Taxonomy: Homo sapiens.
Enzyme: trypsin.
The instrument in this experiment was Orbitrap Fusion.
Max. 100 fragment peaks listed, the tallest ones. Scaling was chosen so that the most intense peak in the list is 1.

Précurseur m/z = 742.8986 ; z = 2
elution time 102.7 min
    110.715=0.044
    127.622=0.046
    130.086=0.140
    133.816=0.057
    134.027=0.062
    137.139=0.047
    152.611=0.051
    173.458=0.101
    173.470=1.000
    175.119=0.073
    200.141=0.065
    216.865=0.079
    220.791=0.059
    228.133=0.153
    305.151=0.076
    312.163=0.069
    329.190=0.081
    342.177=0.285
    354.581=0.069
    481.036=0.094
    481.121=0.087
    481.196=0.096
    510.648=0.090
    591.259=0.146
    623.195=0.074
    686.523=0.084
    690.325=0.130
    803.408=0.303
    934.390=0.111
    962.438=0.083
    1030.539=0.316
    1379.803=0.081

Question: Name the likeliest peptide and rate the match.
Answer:
1. INNINILVC[Carboxymethyl]TPGR | secure

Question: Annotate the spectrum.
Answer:
175.119  y1
329.190  y3
591.259  y5
690.325  y6
803.408  y7
1030.539  y9
228.133  b2
342.177  b3
312.163  y3-NH3
200.141  a2

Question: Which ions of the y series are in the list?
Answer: y1, y3, y5, y6, y7 and y9.